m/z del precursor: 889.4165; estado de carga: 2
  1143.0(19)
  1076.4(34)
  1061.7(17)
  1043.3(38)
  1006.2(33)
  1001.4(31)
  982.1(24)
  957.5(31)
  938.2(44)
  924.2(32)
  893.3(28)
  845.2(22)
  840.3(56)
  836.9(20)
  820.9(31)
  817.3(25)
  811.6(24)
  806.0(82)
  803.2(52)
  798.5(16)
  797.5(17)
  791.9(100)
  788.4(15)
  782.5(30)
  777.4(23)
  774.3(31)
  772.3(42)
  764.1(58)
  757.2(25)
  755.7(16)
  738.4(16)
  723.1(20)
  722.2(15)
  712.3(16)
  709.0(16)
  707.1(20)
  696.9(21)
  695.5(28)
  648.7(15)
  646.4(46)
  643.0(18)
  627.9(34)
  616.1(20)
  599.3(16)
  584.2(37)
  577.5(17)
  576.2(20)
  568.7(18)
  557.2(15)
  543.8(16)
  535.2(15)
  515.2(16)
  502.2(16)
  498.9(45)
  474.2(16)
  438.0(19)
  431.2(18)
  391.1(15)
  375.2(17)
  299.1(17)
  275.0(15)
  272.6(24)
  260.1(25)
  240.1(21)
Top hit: (-17.03)-QQSQEEQYSNVVDLK
Confidence in the match: 0.90
Not ruled out: none found
Chemical formula: C75H116N20O30
Monoisotopic mass: 1776.8166 Da
Error: +1.0 ppm
Intensity explained: 11%
Bonds covered: 6 of 14
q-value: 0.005
From protein: Single-strand binding protein/Primosomal replication protein n (Tery_3185, Q10ZL4)
Protein positions: 124-138
Organism: Trichodesmium erythraeum
Precursor neutral mass: 1776.818 Da
Order not fixed by the main ion series: Q1-Q2, S3-E5, E6-Y8, S9-V11, L14-K15
Matched peaks:
mz,ion
584.2,b5
774.3,y7
260.1,y2
240.1,b2
438.0,b4-NH3
375.2,y3
299.1,a3
474.2,y4

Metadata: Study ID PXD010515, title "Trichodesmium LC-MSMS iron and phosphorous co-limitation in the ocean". The sample originates from Trichodesmium erythraeum IMS101. Experimental condition: strain: IMS101. Cleaved with trypsin. Acquisition was done on Orbitrap Fusion. Fragment tolerance: 0.5 m/z.